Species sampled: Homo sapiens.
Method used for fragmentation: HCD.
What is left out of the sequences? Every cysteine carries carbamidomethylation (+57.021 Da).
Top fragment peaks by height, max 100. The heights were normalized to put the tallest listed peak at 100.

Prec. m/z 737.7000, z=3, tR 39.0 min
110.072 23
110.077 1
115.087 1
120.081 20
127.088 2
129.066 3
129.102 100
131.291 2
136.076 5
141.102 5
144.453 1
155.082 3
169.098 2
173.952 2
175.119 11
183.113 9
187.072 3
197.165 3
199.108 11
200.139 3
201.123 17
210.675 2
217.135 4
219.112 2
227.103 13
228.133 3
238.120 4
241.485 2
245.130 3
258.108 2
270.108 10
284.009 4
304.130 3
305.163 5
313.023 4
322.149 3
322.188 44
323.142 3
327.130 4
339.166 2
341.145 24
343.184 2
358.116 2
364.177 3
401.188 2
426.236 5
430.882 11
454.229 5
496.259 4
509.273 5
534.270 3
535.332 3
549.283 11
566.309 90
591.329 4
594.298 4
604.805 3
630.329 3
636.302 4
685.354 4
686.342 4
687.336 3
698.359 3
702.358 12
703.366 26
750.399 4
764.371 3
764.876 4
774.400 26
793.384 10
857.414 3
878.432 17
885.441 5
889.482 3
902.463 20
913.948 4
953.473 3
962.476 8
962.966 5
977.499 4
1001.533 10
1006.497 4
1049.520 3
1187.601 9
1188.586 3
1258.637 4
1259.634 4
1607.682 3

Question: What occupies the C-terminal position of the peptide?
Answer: Arginine, R.

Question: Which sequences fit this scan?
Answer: AASRLGAGPGDAGEVQAHPFFR (highly likely)

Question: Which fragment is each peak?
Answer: 175.119: y_1 +R; 322.188: y_2 +F; 566.309: y_4 +PF; 703.366: y_5 +H; 774.400: y_6 +A; 902.463: y_7 +Q; 1001.533: y_8 +V; 1187.601: y_10 +GE; 594.298: y_10^2; 1258.637: y_11 +A; 687.336: y_12^2 +D; 764.371: y_14^2 +PG; 953.473: b_11; 305.163: y_2-NH3; 549.283: y_4-NH3; 686.342: y_5-NH3; 885.441: y_7-NH3; 1006.497: b_12-H2O; 115.087: a_2; 127.088: int(GP-CO); 129.066: int(GA); 155.082: int(GP); 187.072: int(DA); 200.139: int(VQ-CO); 217.135: int(PF-CO); 228.133: int(VQ); 245.130: int(PF); 258.108: int(AGE); 270.108: int(PGD); 327.130: int(GPGD); 341.145: int(PGDA); 110.072: Imm-H; 120.081: Imm-F; 764.876: y_14^2 13C; 1259.634: y_11 13C

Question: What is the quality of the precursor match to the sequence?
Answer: Referenced to the computed m/z of 737.7066, the error is -9.0 ppm.

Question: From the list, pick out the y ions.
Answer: y1, y2, y4, y5, y6, y7, y8, y10, y11, y12 and y14.